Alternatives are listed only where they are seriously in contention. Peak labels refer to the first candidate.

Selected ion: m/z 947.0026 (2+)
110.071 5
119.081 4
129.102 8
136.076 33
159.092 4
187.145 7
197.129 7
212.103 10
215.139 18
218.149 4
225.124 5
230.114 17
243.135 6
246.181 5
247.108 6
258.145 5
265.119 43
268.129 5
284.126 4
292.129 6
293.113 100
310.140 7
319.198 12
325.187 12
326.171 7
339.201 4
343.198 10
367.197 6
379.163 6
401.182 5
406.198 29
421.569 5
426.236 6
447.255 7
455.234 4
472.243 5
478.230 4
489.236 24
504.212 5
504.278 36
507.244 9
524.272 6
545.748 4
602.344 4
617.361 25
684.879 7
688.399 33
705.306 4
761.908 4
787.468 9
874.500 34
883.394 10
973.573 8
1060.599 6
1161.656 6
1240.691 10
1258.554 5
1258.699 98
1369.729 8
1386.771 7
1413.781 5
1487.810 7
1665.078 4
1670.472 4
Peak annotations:
129.102 y1-H2O+
136.076 immonium Y
187.145 int LT-CO
197.129 int LT-H2O
212.103 int TQ-H2O
215.139 int LT
218.149 y2+
225.124 int EL-H2O
230.114 int TQ
243.135 int EL
258.145 int SVA
265.119 a2+
293.113 b2+
319.198 y3+
325.187 int LTQ-H2O
343.198 int LTQ
406.198 b3+
447.255 y4+
472.243 int ELTQ
489.236 b4-H2O+
504.278 y5+
507.244 b4+
617.361 y6+
684.879 y14-H2O++
688.399 y7+
787.468 y8+
874.500 y9+
973.573 y10+
1060.599 y11+
1161.656 y12+
1240.691 y13-H2O+
1258.699 y13+
1369.729 y14-NH3+
1386.771 y14+
1487.810 y15+
Putative peptide: YELTQPTSVSVALGQTAK, near certain, 99%
Molecular formula: C83H137N21O29 | Mass error: +0.8 ppm | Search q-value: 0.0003 | Observed mass: 1891.991 Da | Order taken from the database: Y1-E2, A17-K18

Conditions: Cleavage enzyme: trypsin. MS instrument: Q Exactive.